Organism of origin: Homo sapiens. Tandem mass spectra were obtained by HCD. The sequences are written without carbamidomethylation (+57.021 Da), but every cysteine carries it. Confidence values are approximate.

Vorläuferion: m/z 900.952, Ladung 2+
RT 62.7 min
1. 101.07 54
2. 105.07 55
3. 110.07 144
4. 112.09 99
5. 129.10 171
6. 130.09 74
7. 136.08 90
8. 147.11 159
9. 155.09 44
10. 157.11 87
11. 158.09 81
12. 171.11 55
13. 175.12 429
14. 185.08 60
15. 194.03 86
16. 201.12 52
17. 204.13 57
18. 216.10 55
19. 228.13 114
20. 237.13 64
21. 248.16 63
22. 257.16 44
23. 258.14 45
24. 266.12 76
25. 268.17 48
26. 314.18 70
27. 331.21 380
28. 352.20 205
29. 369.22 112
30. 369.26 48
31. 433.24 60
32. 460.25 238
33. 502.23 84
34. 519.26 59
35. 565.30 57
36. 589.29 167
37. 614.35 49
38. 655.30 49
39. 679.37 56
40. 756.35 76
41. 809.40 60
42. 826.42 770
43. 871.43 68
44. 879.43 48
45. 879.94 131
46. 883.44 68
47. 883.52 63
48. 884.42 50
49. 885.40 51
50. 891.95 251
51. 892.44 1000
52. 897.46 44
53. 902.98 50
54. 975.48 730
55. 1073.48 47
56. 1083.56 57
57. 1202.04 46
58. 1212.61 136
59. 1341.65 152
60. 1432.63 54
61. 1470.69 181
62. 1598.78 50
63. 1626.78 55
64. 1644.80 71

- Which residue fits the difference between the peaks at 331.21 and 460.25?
  The gap amounts to 129.04; the matching residue is glutamate (E) at residue mass 129.04.

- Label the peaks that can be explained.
  175.12 → y1
331.21 → y3
460.25 → y4
589.29 → y5
975.48 → y9
1432.63 → y14
1644.80 → y16
369.26 → b3
826.42 → b8
897.46 → b9
1083.56 → b11
1212.61 → b12
1341.65 → b13
1470.69 → b14
1626.78 → b16
157.11 → y1-H2O
158.09 → y1-NH3
257.16 → y2-NH3
314.18 → y3-NH3
1073.48 → y10-NH3
809.40 → b8-NH3
1598.78 → a16
891.95 → precursor-H2O^2+
892.44 → precursor-NH3^2+
258.14 → int ASV
112.09 → imm. R-NH3

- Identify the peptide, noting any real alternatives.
  1. RLVGGPMDASVEEEGVR (99%)

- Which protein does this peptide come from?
  Cystatin-C (CST3, P01034), residues 34 to 50.

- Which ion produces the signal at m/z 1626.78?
  The signal at m/z 1626.78 is annotated b16: the first 16 residues (RLVGGPMDASVEEEGV), charge 1+.

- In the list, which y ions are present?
  y1, y3, y4, y5, y9, y14 and y16.